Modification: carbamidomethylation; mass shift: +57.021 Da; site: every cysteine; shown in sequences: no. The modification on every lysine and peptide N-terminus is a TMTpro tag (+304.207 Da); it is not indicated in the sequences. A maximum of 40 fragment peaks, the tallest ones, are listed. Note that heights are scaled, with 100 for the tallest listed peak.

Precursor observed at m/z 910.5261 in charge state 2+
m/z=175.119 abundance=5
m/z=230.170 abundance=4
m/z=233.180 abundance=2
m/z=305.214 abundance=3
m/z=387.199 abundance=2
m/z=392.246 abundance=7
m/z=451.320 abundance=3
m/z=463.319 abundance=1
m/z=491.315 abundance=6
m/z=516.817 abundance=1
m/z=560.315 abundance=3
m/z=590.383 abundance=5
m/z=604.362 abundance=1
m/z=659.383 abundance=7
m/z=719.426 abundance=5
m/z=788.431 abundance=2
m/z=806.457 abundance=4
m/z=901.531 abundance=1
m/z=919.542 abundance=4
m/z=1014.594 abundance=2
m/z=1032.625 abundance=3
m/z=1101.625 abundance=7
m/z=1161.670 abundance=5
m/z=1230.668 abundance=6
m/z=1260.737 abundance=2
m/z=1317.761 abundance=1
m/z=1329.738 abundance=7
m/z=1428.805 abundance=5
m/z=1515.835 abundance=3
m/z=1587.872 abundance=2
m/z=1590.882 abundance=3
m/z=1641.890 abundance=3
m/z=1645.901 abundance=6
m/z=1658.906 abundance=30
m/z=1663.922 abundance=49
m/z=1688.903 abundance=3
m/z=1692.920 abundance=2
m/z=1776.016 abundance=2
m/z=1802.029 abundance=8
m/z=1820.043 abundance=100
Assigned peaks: 175.119 [y1 +R]; 560.315 [y5]; 659.383 [y6 +V]; 788.431 [y7 +E]; 1014.594 [y9 +LL]; 1101.625 [y10 +S]; 1230.668 [y11 +E]; 1329.738 [y12 +V]; 1428.805 [y13 +V]; 392.246 [b1 +S]; 491.315 [b2 +V]; 590.383 [b3 +V]; 719.426 [b4 +E]; 806.457 [b5 +S]; 919.542 [b6 +L]; 1032.625 [b7 +L]; 1161.670 [b8 +E]; 1260.737 [b9 +V]; 1317.761 [b10 +G]; 387.199 [y3-NH3]; 463.319 [a2]; 1820.043 [p]; 305.214 [cleaved tag]
Plausible peptides: {"SVVESLLEVGVTQR": 0.99}
Molecular formula: C73[13C]7H139N19[15N]2O26
Calculated mass: 1819.0376 Da
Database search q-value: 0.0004
Protein match: L-amino-acid oxidase (PCYOX1L, A0A9F2NGJ7)

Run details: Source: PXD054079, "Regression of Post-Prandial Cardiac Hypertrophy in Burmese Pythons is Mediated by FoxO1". The material is from Python bivittatus. Ventricle lysed in SDS buffer, reduced/alkylated, SP3 digestion with Lys-C/trypsin, TMTpro 16-plex labelling, high-pH reversed-phase fractionation into 12 fractions, nano C18 LC on Q Exactive HF-X, HCD MS2 data-dependent top-15. Conditions of this sample: material: heart ventricle tissue; mixed: pooled feeding timepoints (TMT multiplex). Digestion protease: trypsin. Which instrument? Q Exactive HF-X. The peak lists were processed by MaxQuant, which moves fragments of known charge to their 1+ m/z.